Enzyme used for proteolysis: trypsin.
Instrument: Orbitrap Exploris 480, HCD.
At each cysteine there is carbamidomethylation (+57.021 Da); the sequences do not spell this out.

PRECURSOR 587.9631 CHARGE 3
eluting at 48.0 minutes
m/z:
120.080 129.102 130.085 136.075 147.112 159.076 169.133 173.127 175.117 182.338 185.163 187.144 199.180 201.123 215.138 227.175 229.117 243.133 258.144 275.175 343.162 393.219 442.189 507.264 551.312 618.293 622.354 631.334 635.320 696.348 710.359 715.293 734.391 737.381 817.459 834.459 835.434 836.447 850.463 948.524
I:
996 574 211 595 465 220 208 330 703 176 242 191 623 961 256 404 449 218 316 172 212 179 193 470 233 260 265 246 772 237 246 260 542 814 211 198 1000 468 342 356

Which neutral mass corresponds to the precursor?
1760.867 Da = 3 × (m/z − 1.00728).

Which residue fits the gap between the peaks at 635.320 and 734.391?
The step is 99.071; valine (V) has residue mass 99.068 and matches it.

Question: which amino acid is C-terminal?
The residue is arginine (R).

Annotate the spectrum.
ion	m/z
y1 +R	175.117
y3 +AF	393.219
y4 +N	507.264
y5 +Q	635.320
y6 +V	734.391
y7 +T	835.434
y8 +I	948.524
b2 +DL	229.117
b6	715.293
y5-NH3	618.293
a2	201.123
internal IT-CO	187.144
internal IT	215.138
internal LE	243.133
internal NEV	343.162
immonium F	120.080

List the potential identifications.
DLENNEVITVQNAFR (99%)

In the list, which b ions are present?
b2 and b6.